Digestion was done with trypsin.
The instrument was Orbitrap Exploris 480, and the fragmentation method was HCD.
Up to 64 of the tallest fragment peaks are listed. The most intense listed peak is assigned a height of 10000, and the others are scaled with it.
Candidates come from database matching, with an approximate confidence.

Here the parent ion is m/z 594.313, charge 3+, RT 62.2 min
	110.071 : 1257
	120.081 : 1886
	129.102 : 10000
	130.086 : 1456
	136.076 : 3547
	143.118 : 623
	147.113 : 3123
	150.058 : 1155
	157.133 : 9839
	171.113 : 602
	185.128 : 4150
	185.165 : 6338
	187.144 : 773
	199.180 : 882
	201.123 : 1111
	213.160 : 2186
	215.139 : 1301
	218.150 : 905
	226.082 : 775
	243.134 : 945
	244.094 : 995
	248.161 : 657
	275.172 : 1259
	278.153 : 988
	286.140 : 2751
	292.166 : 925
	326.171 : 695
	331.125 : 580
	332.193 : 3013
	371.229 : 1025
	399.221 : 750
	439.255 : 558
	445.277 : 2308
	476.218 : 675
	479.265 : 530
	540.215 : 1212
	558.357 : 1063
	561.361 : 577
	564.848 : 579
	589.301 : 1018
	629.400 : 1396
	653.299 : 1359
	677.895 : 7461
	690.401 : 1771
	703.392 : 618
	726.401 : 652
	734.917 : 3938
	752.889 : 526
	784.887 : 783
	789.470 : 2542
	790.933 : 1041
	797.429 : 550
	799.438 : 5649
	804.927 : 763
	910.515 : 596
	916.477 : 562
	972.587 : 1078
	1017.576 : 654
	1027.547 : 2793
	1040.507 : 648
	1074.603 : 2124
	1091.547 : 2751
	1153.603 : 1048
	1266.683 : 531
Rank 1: VLEGYKPDLIIM[Oxidation]DMK (95%)
Molecular formula: C80H133N17O24S2
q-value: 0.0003
Order not shown by the fragments: V1-L2, E3-G4, Y5-K6, P7-I10, M12-D13
Peaks accounted for: 129.102: y1-18, 185.165: a2, 136.076: Y immonium, 147.113: y1, 1027.547: y9-64, 1091.547: y9, 213.160: b2, 130.086: y1-17, 653.299: y5, 540.215: y4, 371.229: a4, 589.301: y5-64, 278.153: y2, 784.887: y13^2+, 399.221: b4, 326.171: int(PDL), 476.218: y4-64, 439.255: int(PDLI), 752.889: y13-64^2+
Looks chimeric with: ALENPERPFVAIIGGAK, charge 3, m/z 594.67; its peaks: 185.128: b2, 218.150: y2, 275.172: y3, 332.193: y4, 445.277: y5, 558.357: y6, 629.400: y7, 972.587: y10, 1153.603: b10